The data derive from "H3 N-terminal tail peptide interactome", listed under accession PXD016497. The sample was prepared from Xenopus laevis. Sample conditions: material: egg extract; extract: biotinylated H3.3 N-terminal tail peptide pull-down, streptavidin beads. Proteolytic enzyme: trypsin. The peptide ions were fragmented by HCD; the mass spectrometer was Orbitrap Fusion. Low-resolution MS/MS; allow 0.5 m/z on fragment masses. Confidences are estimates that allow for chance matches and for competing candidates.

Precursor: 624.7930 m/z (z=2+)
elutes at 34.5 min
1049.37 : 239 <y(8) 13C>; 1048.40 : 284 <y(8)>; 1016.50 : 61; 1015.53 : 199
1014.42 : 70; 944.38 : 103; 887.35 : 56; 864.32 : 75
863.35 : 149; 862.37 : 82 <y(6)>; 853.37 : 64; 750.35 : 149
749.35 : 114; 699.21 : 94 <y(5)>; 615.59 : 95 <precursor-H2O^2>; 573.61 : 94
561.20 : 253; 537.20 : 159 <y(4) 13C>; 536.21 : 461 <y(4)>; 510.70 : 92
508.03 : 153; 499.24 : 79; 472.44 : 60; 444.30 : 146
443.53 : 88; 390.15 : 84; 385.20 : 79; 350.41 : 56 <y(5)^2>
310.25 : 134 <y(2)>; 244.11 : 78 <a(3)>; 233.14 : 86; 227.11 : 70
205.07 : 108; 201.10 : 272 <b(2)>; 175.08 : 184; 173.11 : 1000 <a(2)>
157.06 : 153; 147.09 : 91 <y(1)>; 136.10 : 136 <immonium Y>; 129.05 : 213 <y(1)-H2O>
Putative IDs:
* TVADYYPEYK, high
Molecular formula: C59H81N11O19
Theoretical neutral mass: 1247.5710 Da
Precursor error: +0.3 ppm
Explained intensity: 55%
Backbone bonds with an ion: 6 of 9
Neutral mass: 1247.571 Da
Residues the ladder does not order: T1-V2, A3-D4, P7-E8